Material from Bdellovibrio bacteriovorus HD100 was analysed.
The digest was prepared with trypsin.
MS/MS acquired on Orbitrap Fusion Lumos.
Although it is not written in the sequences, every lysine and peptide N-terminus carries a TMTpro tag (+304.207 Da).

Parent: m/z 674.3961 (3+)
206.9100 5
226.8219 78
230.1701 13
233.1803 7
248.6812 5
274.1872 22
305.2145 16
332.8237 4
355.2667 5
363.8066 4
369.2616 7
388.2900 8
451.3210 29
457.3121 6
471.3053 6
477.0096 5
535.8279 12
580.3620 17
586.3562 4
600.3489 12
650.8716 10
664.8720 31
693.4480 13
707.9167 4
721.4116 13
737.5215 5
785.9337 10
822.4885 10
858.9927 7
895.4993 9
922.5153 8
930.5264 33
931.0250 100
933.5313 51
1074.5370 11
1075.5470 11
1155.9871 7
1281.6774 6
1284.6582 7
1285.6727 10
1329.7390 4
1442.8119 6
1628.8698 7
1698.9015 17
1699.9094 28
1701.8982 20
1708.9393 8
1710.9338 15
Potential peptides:
* KGFEEEIEK - very high, 99%
Formula: C73[13C]21H152N14[15N]6O27
Calculated monoisotopic mass: 2020.1662 Da
Mass error: +0.1 ppm
Explained intensity: 27%
Source protein: D-ribose periplasmic binding protein (rbsB, Q6MLD7)
Location: 57-65
Measured neutral mass: 2020.166 Da
Order taken from the database: G2-F3
Peak labels: 305.21 whole tag, 369.26 b1(2+), 451.32 y1, 471.31 b3(2+), 535.83 b4(2+), 580.36 y2, 600.35 b5(2+), 664.87 b6(2+), 693.45 y3, 721.41 b7(2+), 737.52 b1, 785.93 b8(2+), 822.49 y4, 1284.66 y8, 1285.67 y8+i